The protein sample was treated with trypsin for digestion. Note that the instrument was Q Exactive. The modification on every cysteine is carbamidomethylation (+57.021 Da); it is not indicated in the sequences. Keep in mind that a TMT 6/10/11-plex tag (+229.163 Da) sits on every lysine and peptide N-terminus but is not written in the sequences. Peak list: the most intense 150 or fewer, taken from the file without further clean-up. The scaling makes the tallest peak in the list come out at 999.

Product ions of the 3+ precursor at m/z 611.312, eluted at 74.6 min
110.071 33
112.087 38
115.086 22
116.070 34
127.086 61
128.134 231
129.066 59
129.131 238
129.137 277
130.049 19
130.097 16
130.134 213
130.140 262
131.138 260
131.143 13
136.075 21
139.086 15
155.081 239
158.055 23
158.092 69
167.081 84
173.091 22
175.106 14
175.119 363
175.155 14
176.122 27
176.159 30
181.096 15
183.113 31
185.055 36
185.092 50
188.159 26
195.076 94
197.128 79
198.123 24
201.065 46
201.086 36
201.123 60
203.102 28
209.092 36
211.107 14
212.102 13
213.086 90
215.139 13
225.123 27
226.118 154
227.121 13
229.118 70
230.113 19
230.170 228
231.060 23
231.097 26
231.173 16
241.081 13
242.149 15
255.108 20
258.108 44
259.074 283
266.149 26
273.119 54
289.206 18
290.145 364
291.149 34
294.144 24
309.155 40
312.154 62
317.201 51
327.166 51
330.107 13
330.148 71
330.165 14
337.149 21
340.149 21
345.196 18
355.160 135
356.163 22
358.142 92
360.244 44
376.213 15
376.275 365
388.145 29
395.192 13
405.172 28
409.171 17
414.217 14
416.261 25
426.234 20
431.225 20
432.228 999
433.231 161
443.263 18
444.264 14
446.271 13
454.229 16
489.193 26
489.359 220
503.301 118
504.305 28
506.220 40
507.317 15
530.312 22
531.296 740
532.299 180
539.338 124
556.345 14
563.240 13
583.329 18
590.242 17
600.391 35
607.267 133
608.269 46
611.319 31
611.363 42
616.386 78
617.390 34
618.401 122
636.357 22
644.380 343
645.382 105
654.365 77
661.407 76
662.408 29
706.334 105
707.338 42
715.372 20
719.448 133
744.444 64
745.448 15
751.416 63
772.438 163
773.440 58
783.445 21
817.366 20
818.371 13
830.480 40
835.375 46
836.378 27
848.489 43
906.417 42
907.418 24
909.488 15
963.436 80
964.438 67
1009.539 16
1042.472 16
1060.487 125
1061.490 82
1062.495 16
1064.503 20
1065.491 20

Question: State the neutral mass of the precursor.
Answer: 1830.914 Da, obtained as 3 × (m/z − 1.00728).

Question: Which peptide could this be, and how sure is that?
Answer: SDVLQPGAEVTTDDR (99%)

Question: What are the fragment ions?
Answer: 175.119 y1; 290.145 y2; 405.172 y3; 506.220 y4; 607.267 y5; 706.334 y6; 835.375 y7; 906.417 y8; 963.436 y9; 1060.487 y10; 317.201 b1; 432.228 b2; 531.296 b3; 644.380 b4; 772.438 b5; 158.092 y1-NH3; 273.119 y2-NH3; 388.145 y3-NH3; 489.193 y4-NH3; 590.242 y5-NH3; 817.366 y7-H2O; 1042.472 y10-H2O; 414.217 b2-H2O; 909.488 b7-NH3; 289.206 a1; 503.301 a3; 616.386 a4; 744.444 a5; 127.086 internal-PG-CO; 129.066 internal-GA; 155.081 internal-PG; 173.091 internal-AE-CO; 175.106 internal-TT-CO; 183.113 internal-VT-H2O; 185.092 internal-TT-H2O; 198.123 internal-QP-CO; 201.086 internal-AE; 201.123 internal-VT; 203.102 internal-TT; 211.107 internal-EV-H2O; 226.118 internal-QP; 229.118 internal-EV; 231.060 internal-DD; 242.149 internal-LQ; 258.108 internal-GAE; 312.154 internal-EVT-H2O; 330.165 internal-EVT; 355.160 internal-PGAE; 454.229 internal-PGAEV; 112.087 imm. R-NH3; 230.170 whole tag; 128.134 reporter ion; 129.131 reporter ion; 129.137 reporter ion; 130.134 reporter ion; 130.140 reporter ion; 131.138 reporter ion; 131.143 reporter ion; 176.122 y1 M+1; 227.121 internal-QP M+1; 231.173 whole tag M+1; 291.149 y2 M+1; 356.163 internal-PGAE M+1; 433.231 b2 M+1; 504.305 a3 M+1; 532.299 b3 M+1; 608.269 y5 M+1; 617.390 a4 M+1; 645.382 b4 M+1; 707.338 y6 M+1; 745.448 a5 M+1; 773.440 b5 M+1; 818.371 y7-H2O M+1; 836.378 y7 M+1; 907.418 y8 M+1; 964.438 y9 M+1; 1061.490 y10 M+1; 1062.495 y10 M+2

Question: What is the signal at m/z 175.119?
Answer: m/z 175.119 is y1: the last residue (R), charge 1+.

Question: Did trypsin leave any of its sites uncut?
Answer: Missed sites: 0.

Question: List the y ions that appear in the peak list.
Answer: y1, y2, y3, y4, y5, y6, y7, y8, y9 and y10.